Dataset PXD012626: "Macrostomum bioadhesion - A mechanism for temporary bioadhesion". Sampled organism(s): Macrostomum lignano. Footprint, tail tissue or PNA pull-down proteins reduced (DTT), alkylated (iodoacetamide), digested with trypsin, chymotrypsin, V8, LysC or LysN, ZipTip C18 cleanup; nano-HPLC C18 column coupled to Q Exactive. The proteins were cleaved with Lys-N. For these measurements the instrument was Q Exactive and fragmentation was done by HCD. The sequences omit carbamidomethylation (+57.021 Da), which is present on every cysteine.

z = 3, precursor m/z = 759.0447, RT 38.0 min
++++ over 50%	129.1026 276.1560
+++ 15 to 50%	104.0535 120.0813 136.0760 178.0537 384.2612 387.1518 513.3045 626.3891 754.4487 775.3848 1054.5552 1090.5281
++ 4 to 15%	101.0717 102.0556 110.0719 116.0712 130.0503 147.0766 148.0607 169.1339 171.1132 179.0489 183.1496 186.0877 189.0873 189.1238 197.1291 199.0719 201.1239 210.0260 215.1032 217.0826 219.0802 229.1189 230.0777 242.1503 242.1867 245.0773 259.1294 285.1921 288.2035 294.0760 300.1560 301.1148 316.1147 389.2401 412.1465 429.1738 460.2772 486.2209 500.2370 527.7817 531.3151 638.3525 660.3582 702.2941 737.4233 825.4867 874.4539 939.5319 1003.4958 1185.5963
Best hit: KGVVEIQANDMSEVDEAAIKE
Posterior probability: 99%
Mods: none; Formula: C95H159N25O37S; Calculated monoisotopic mass: 2274.1049 Da; Backbone bonds with an ion: 18 of 20; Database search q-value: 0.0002; Precursor neutral mass: 2274.112 Da
Fragment assignments:
| m/z | ion |
|---|---|
| 101.0717 | Q immonium |
| 102.0556 | E immonium |
| 104.0535 | M immonium |
| 130.0503 | y1-H2O |
| 148.0607 | y1 |
| 186.0877 | internal AN |
| 189.0873 | internal SE-CO |
| 199.0719 | internal SE-H2O |
| 201.1239 | internal VE-CO |
| 215.1032 | internal VD |
| 217.0826 | internal SE |
| 219.0802 | internal MS |
| 229.1189 | internal VE |
| 230.0777 | internal ND |
| 242.1503 | internal IQ |
| 242.1867 | internal IK |
| 245.0773 | internal DE |
| 259.1294 | y2-NH3 |
| 276.1560 | y2 |
| 285.1921 | b3 |
| 301.1148 | internal AND |
| 316.1147 | internal DEA |
| 384.2612 | b4 |
| 387.1518 | internal DEAA |
| 389.2401 | y3 |
| 429.1738 | internal QAND |
| 460.2772 | y4 |
| 513.3045 | b5 |
| 527.7817 | b10(2+) |
| 531.3151 | y5 |
| 626.3891 | b6 |
| 660.3582 | y6 |
| 737.4233 | b7-NH3 |
| 754.4487 | b7 |
| 775.3848 | y7 |
| 825.4867 | b8 |
| 874.4539 | y8 |
| 939.5319 | b9 |
| 1003.4958 | y9 |
| 1054.5552 | b10 |
| 1090.5281 | y10 |
| 1185.5963 | b11 |